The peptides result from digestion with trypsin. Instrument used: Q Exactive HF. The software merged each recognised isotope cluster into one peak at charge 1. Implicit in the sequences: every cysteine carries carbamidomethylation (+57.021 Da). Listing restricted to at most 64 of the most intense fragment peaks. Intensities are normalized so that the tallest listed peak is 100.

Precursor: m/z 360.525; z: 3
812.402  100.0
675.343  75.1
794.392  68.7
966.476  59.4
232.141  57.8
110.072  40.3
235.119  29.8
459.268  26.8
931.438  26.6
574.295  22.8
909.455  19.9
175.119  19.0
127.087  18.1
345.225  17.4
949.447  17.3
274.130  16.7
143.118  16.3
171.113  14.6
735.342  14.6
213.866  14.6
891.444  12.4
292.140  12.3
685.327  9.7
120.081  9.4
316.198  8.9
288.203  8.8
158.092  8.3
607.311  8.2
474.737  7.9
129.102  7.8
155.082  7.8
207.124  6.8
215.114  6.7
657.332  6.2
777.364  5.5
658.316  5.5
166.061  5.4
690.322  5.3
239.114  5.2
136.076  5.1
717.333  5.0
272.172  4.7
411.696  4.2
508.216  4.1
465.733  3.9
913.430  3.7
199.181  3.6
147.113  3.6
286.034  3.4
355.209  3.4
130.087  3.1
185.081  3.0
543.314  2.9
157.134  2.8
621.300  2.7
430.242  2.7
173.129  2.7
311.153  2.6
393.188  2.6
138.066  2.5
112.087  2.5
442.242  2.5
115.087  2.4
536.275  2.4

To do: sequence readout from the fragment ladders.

For the precursor at m/z 360.525 in charge state 3+, the neutral mass is 1078.553 Da.

From the C-terminus, the y series, with water plus one proton (19.018) as its origin:
y1 175.119: +156.101 = R
y2 232.141: +57.022 = G
y3 345.225: +113.084 = L/I
y4 459.268: +114.043 = N
y5 574.295: +115.027 = D
y6 675.343: +101.048 = T
y7 812.402: +137.059 = H
y8 909.455: +97.053 = P
y9 966.476: +57.021 = G
Last y -> MH+ (whole peptide): 113.08 = L/I

Beginning at a proton (1.007), read the b ions from the N-terminus:
b2 171.113: +170.106 = perhaps A + V, or G + L/I (order unknown)
b(n) 621.300: +450.187 = a gap, left open
b(n) 735.342: +114.042 = N
Whole peptide (MH+, less water) minus the last b ion: 326.21 = a gap, left open

The peptide in the match is LGPHTDNIGR, at 1078.552 Da by calculation. Telling L from I takes more than these masses.

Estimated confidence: 0.99
Fragment annotation: imm(H) at 110.072; imm(R-NH3) at 112.087; GP-CO internal at 127.087; a(2) at 143.118; GP internal at 155.082; y(1)-NH3 at 158.092; b(2) at 171.113; y(1) at 175.119; PH-CO internal at 207.124; y(2)-NH3 at 215.114; y(2) at 232.141; PH internal at 235.119; HT internal at 239.114; GPH internal at 292.140; b(6)++ at 311.153; y(3) at 345.225; GPHT internal at 393.188; y(4)-NH3 at 442.242; y(4) at 459.268; y(9)-H2O++ at 474.737; y(5) at 574.295; b(6) at 621.300; y(6)-H2O at 657.332; y(6)-NH3 at 658.316; y(6) at 675.343; b(7)-H2O at 717.333; b(7) at 735.342; y(7)-H2O at 794.392; y(7) at 812.402; y(8)-H2O at 891.444; y(8) at 909.455; y(9)-NH3 at 949.447; y(9) at 966.476